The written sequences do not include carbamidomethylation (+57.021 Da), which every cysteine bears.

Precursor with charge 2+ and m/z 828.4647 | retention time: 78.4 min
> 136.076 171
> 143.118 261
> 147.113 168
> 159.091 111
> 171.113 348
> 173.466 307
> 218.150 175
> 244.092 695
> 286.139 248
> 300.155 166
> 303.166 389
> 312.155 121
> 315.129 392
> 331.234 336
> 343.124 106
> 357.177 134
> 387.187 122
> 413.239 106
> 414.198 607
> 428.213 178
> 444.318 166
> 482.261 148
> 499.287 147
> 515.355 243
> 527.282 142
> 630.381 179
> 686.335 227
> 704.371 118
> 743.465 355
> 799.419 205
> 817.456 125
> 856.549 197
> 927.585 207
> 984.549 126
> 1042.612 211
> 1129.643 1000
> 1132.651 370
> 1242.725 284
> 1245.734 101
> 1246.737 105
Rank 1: VADQISDAILDAILAK (prob. 99%)
Mods: none; Formula: C73H126N18O25; Mass error: +0.4 ppm; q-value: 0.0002; Precursor neutral mass: 1654.915 Da
Fragment annotation: 143.118 (a2) | 147.113 (y1) | 171.113 (b2) | 218.150 (y2) | 244.092 (DQ internal) | 286.139 (b3) | 300.155 (DAI internal) | 315.129 (ADQ internal) | 331.234 (y3) | 357.177 (DQI internal) | 387.187 (ISDA internal) | 413.239 (DAIL internal) | 414.198 (b4) | 428.213 (ADQI internal) | 444.318 (y4) | 499.287 (a5) | 515.355 (y5) | 527.282 (b5) | 630.381 (y6) | 743.465 (y7) | 856.549 (y8) | 927.585 (y9) | 1042.612 (y10) | 1129.643 (y11) | 1242.725 (y12)

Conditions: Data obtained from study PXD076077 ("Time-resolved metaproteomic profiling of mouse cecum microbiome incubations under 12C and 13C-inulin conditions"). The peptides result from digestion with trypsin. Spectra were acquired by HCD fragmentation; the instrument was Orbitrap Fusion.